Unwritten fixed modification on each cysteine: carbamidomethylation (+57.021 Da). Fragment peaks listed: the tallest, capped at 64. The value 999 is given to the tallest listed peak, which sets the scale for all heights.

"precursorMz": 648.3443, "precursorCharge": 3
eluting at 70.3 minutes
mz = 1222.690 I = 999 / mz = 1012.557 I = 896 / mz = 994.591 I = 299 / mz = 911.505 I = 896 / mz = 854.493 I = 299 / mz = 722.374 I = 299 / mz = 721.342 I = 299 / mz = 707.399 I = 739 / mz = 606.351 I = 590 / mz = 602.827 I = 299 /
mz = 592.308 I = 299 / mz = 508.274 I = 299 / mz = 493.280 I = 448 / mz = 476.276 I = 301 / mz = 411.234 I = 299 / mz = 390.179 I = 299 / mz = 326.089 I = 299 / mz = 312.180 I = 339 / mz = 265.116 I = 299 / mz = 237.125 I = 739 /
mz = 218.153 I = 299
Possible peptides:
1) TYLDVEPITGFTLQFAK | 0.99
Molecular formula: C92H139N19O27
Theoretical neutral mass: 1942.0088 Da
Error: +1.2 ppm
From protein: Platelet glycoprotein 4 (Cd36, Q08857)
Position in protein: 369-385
Measured neutral mass: 1942.011 Da
Residues the ladder does not order: T1-Y2, L3-V5, P7-I8, Q14-F15, A16-K17
Fragment assignments: 218.153: y2+, 237.125: a2+, 265.116: b2+, 493.280: y4+, 592.308: b5+, 606.351: y5+, 707.399: y6+, 721.342: b6+, 854.493: y7+, 911.505: y8+, 1012.557: y9+, 1222.690: y11+

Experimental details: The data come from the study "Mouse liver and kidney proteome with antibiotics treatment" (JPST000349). Sample organism: Mus musculus. The sample: material: liver. Digest: trypsin. Instrument used: TripleTOF 5600.